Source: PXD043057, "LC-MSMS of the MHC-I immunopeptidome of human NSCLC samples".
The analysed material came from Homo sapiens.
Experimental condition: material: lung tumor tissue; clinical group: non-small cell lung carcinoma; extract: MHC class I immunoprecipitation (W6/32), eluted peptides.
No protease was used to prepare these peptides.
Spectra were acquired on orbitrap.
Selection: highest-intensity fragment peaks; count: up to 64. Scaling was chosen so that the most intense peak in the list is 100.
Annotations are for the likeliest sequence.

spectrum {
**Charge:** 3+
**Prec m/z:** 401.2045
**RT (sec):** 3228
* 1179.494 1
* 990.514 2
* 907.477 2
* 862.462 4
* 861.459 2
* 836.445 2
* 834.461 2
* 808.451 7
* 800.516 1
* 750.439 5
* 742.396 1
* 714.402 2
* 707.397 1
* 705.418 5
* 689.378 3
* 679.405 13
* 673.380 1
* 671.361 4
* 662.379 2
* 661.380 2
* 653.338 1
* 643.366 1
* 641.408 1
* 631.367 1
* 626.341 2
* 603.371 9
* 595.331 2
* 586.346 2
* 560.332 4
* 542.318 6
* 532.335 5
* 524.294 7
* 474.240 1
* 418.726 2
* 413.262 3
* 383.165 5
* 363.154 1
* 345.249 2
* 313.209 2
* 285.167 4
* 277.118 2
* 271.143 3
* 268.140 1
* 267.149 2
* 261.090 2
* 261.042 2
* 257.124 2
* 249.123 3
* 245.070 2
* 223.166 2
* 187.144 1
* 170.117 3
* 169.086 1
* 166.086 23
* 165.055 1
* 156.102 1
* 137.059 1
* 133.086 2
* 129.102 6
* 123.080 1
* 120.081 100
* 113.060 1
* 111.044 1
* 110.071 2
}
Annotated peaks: 120.081 -> imm(F), 166.086 -> y1, 249.123 -> internal FE-CO, 268.140 -> b2-NH3, 277.118 -> internal FE, 285.167 -> b2, 413.262 -> b3, 418.726 -> b6²⁺, 474.240 -> b7-H2O²⁺, 532.335 -> a4, 542.318 -> b4-H2O, 560.332 -> b4, 679.405 -> a5, 707.397 -> b5, 808.451 -> a6, 836.445 -> b6
Top hit: RQKFFEEAF [very high, 98%]
Mods: none
Formula: C57H80N14O15
Monoisotopic mass: 1200.5928 Da
Mass error: -0.9 ppm
Intensity explained: 61%
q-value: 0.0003
Species: Homo sapiens
Observed mass: 1200.592 Da